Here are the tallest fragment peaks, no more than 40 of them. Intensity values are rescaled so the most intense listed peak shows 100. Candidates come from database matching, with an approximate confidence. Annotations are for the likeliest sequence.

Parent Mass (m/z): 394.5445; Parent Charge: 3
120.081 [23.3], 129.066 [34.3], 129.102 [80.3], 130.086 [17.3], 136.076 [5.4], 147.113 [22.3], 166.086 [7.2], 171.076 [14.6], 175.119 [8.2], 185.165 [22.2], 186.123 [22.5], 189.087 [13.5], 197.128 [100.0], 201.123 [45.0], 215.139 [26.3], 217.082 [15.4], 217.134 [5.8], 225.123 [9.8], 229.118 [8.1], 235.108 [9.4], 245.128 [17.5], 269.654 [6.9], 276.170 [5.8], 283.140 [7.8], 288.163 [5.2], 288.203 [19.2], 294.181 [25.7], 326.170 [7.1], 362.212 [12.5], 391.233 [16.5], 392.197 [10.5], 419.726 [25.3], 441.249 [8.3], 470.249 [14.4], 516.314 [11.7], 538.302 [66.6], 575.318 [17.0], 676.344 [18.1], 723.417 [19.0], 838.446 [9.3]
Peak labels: y1-H2O at 129.102 | a2 at 215.139 | y2 at 294.181 | y7++ at 419.726 | imm F at 120.081 | y1 at 147.113 | y1-NH3 at 130.086 | y8++ at 470.249 | b2-H2O at 225.123 | y7 at 838.446 | b3-H2O at 326.170 | y2-H2O at 276.170 | imm Y at 136.076
Top hit: IETIPNGYFK (prob. 90%)
Formula: C56H84N12O16
Theoretical neutral mass: 1180.6128 Da
Backbone bonds with an ion: 4 of 9
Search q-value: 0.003
Organism: Homo sapiens
Measured neutral mass: 1180.612 Da

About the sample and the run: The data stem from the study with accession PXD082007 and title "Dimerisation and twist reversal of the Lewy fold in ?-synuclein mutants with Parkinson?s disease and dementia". Sample source (organism): Homo sapiens. The sample: material: brain; extract: sarkosyl-insoluble fraction; clinical group: Parkinson's disease; method: label-free LC-MS/MS, Q Exactive Plus. enzyme=trypsin. Fragmentation | HCD.